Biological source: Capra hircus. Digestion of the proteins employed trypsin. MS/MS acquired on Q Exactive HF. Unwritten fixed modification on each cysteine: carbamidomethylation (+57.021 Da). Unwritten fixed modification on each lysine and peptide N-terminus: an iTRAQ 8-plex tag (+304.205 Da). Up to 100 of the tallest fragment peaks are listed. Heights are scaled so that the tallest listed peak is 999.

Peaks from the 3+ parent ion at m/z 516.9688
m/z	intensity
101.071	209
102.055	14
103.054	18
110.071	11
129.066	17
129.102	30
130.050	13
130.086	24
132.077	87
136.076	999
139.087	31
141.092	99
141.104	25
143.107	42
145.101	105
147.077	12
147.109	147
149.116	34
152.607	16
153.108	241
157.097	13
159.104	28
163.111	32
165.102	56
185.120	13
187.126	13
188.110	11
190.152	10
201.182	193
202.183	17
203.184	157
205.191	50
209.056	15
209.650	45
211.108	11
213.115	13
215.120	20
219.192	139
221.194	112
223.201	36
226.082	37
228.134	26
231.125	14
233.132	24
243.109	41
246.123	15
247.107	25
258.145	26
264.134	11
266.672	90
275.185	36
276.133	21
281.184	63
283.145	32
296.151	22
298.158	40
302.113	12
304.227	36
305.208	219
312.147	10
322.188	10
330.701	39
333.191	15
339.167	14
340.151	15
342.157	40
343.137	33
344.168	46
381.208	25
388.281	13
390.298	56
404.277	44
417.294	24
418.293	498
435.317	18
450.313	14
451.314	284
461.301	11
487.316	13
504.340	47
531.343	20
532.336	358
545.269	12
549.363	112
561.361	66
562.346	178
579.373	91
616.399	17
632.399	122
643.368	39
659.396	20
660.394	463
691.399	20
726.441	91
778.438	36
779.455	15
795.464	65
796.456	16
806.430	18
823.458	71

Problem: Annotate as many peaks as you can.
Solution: {"y1 +K": 451.314, "y2 +Q": 579.373, "y3 +F": 726.441, "b1 +L": 418.293, "b2 +N": 532.336, "b3 +Q": 660.394, "b4 +Y": 823.458, "y2-H2O": 561.361, "y2-NH3": 562.346, "b3-NH3": 643.368, "b4-NH3": 806.430, "a1": 390.298, "a2": 504.340, "a3": 632.399, "a4": 795.464, "NQ internal": 243.109, "FQ internal": 276.133, "imm. Q": 101.071, "imm. Y": 136.076, "whole tag": 305.208}

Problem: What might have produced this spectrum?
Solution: LNQYFQK
Match confidence: 0.99

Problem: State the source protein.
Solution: ATP-dependent RNA helicase A (DHX9, A0A452F5Z4), residues 182 to 188 (other genes whose proteins hold it: 6).

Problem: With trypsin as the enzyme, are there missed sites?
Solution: Zero.

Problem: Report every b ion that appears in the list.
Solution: b1, b2, b3 and b4.